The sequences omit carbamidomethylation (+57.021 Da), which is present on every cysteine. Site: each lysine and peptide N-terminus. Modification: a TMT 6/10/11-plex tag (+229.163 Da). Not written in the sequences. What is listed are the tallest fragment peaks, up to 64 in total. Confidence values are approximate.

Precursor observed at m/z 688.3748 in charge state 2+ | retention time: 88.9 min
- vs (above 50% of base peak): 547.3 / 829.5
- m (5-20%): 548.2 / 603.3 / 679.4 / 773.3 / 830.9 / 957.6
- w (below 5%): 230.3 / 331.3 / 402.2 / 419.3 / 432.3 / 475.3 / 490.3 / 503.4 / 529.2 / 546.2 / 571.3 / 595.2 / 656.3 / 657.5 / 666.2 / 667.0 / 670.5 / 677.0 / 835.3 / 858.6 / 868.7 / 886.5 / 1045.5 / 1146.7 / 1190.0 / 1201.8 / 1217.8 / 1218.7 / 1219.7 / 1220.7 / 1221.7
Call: TTDPELAPFR, probability 0.99
PTMs: only the fixed ones; Elemental formula: C59[13C]4H99N14[15N]O19; Calculated mass: 1374.7346 Da; Mass error: +0.3 ppm; Backbone bonds with an ion: 5 of 9; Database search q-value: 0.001; Source protein: glucose-1-phosphate adenylyltransferase (PAPYR_8959, A0ABQ8U9J9); Species: Paratrimastix pyriformis; Observed mass: 1374.735 Da; Order taken from the database: T2-D3, P4-E5, P8-R10
Assignments:
- 402.2: y3-NH3
- 419.3: y3
- 490.3: y4
- 547.3: b3
- 548.2: b3 iso1
- 603.3: y5
- 679.4: parent-H2O++
- 773.3: b5
- 829.5: y7
- 886.5: b6
- 957.6: b7
- 1045.5: y9

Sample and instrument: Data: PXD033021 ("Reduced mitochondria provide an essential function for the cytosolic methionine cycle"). Source species: Paratrimastix pyriformis. Sample details: material: cells; tmt channels: differential centrifugation subcellular fractions (LOPIT). Protease for the digest: trypsin. The mass spectrometer used was Orbitrap Fusion, with CID as the fragmentation method. Expect fragment mass errors of up to 0.5 m/z.